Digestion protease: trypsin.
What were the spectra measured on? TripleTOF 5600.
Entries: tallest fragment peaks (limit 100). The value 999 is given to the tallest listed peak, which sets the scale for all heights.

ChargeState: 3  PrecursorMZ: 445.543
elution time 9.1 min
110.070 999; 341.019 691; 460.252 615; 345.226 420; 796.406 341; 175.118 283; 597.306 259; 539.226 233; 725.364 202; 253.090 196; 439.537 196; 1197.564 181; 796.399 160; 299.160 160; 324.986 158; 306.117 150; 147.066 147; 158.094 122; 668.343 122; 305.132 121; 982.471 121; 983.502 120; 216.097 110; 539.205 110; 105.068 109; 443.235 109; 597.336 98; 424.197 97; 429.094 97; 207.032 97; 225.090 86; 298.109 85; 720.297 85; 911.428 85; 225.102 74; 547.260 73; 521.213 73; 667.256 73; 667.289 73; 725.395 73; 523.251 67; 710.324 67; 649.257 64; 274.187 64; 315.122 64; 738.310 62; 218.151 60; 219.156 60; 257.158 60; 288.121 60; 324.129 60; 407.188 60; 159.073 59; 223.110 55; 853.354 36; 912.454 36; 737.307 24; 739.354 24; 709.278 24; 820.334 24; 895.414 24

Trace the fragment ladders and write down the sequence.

The precursor at m/z 445.543 with charge 3+ has a neutral mass of 1333.607 Da.

The y ladder begins at 19.018 (water plus a proton) and is read from the C-terminus:
y1 175.118: +156.100 = R
y2 274.187: +99.069 = V
y3 345.226: +71.039 = A
y4 460.252: +115.026 = D
y5 597.306: +137.054 = H
y6 668.343: +71.037 = A
y7 725.364: +57.021 = G
y8 796.406: +71.042 = A
y9 911.428: +115.022 = D
y10 982.471: +71.043 = A
y12 1197.564: +215.093 = a gap (could be N + T, or Q + S, in either order)
The whole peptide (MH+) lies 137.05 above the last y ion, matching H

Series: b; read from: N-terminus; start: a proton (1.007):
b2 225.102: +224.095 = a gap (could be H + S, in either order)
b4 424.197: +199.095 = a gap (could be A + Q, in either order)
b5 539.226: +115.029 = D
b? 667.289: +128.063 = a gap (could be Q, or A + G, in either order)
b? 738.310: +71.021 = A

Across the two ladders, b 225.102 to the complement of y 1197.564: 87.04 = S
Across the two ladders, b 225.102 to the complement of y 982.471: 128.05 = Q

matched_peptide = HSQADAGAHDAVR; calculated_mass = 1333.612 Da.

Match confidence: 99%
Peak annotations:
ion	m/z
Imm-H	110.07
y1-NH3	158.09
y1	175.12
internal-SQ	216.10
b2	225.10
internal-HD	253.09
y2-NH3	257.16
y2	274.19
y5^2+	299.16
internal-AHD	324.13
y3	345.23
b4	424.20
p-H2O^3+	439.54
y4-NH3	443.24
y4	460.25
b5-H2O	521.21
b5	539.23
y11-NH3^2+	547.26
y5	597.31
b7-H2O	649.26
b7	667.29
y6	668.34
a8	710.32
b8-H2O	720.30
y7	725.36
b8	738.31
y8	796.41
y9	911.43
y10	982.47
y12	1197.56